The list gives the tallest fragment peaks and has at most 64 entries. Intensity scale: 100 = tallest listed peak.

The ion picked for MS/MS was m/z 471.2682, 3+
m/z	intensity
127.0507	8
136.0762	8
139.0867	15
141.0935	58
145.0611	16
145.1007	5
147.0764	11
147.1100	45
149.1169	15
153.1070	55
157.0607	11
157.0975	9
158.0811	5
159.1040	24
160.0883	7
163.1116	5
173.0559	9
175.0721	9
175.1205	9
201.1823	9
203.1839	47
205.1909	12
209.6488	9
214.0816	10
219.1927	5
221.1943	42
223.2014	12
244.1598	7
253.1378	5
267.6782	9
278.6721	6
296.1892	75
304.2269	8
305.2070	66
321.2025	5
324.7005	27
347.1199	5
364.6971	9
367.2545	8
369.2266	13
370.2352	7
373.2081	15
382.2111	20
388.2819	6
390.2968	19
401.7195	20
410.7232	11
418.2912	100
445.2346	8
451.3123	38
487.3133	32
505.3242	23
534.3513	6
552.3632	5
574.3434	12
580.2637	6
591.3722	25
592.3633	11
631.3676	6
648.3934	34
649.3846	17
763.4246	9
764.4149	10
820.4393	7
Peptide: [iTRAQ8plex]-ISSGN[Ammonia-loss]GGTK[iTRAQ8plex]
P(correct): 0.55
Lower-ranked matches: something else (prob. 0.45)
Peak assignments: internal SG-H2O 127.0507 | internal SG 145.0611 | y2-H2O++ 267.6782 | y3-H2O++ 296.1892 | y4-H2O++ 324.7005 | y5-H2O++ 373.2081 | y5++ 382.2111 | a1 390.2968 | y6-H2O++ 401.7195 | y6++ 410.7232 | b1 418.2912 | y7-H2O++ 445.2346 | y1 451.3123 | b2-H2O 487.3133 | b2 505.3242 | y2-H2O 534.3513 | y2 552.3632 | b3-H2O 574.3434 | y3-H2O 591.3722 | b3 592.3633 | b4-H2O 631.3676 | y4-H2O 648.3934 | b4 649.3846 | y5 763.4246 | y6 820.4393

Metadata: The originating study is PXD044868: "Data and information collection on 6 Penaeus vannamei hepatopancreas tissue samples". Derived from Penaeus vannamei. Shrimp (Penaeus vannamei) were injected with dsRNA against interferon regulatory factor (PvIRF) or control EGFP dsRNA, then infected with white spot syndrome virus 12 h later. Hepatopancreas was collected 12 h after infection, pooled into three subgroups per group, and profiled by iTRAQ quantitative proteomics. Experimental condition: material: hepatopancreas; treatment: white spot syndrome virus infection; time: 12 h post infection. Peptides were generated by digestion with trypsin. Measured on Q Exactive HF.